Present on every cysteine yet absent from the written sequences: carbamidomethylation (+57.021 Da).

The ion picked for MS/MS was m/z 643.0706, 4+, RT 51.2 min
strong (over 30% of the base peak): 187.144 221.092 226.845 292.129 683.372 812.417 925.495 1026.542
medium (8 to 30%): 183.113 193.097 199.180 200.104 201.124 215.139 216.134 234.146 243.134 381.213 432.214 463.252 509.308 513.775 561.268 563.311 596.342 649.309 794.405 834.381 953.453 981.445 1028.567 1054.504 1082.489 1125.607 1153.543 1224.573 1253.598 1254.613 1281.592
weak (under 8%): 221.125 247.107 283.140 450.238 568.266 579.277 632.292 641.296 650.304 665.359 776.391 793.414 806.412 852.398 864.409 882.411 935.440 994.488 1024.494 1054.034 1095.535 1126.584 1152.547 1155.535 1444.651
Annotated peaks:
  183.113 int VT-H2O
  187.144 int TI-CO
  193.097 a2
  200.104 int GAA
  201.124 int VT
  215.139 int TI
  216.134 y2-H2O
  221.092 b2
  234.146 y2
  243.134 int IE
  292.129 b3
  381.213 y3
  463.252 y8^2+
  509.308 y4
  513.775 y9^2+
  563.311 y10^2+
  579.277 b11^2+
  596.342 y5
  649.309 b13-H2O^2+
  665.359 y6-H2O
  683.372 y6
  794.405 y7-H2O
  812.417 y7
  925.495 y8
  935.440 b18-NH3^2+
  1026.542 y9
  1095.535 y20-NH3^2+
  1125.607 y10
  1444.651 b14
Interpretation: YGAATFTRTGMSAEVTIESSKFSK [very high, 99%]
Formula: C112H177N29O38S | Error: +0.1 ppm | Share of listed intensity explained: 63% | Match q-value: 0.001 | Stretches of unproven order: Y1-G2, A4-M11, S12-E14, S23-K24

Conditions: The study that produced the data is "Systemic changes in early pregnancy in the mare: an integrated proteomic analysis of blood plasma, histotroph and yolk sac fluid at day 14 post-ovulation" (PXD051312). Sample origin: Equus caballus. Plasma lysed in Na2CO3 with inhibitors, sonicated, urea/thiourea denatured, reduced (DTT), alkylated (iodoacetamide), Lys-C/trypsin digested, lipids precipitated with formic acid, desalted; processed in batches of 12; LC-MS/MS on Orbitrap (Exactive Plus / Exploris 480). Conditions of this sample: health: non-pregnant; time: day 14 post-ovulation. The digestion used trypsin. Fragmentation method: HCD.